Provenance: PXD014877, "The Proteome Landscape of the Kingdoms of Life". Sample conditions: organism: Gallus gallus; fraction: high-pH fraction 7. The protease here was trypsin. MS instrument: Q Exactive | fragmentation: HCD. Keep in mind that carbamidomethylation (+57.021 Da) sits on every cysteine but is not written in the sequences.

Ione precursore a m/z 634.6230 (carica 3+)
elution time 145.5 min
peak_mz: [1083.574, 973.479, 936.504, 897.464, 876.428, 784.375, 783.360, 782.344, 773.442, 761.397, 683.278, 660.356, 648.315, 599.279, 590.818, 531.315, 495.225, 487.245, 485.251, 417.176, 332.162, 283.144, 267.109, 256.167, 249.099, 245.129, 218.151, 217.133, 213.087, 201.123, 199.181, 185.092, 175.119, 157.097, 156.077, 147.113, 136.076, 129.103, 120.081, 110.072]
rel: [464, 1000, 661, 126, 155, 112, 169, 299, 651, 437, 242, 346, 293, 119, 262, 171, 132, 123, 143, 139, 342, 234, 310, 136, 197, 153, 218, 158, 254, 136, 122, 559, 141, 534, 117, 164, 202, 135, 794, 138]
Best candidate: EHPW(kyn)EVM(ox)PDLYFYR, probability 85%
Monoisotopic mass: 1900.8454 Da | Explained intensity: 49% | Bond coverage: 9 of 13
What each peak is: imm(H) = 110.072 | imm(F) = 120.081 | imm(Y) = 136.076 | y1 = 175.119 | internal-PD-CO = 185.092 | internal-PD = 213.087 | b2-H2O = 249.099 | b2 = 267.109 | internal-PW(kyn)E = 417.176 | y3 = 485.251 | y7²⁺ = 487.245 | y4 = 648.315 | b5 = 683.278 | y5 = 761.397 | b6 = 782.344 | y6 = 876.428 | y7 = 973.479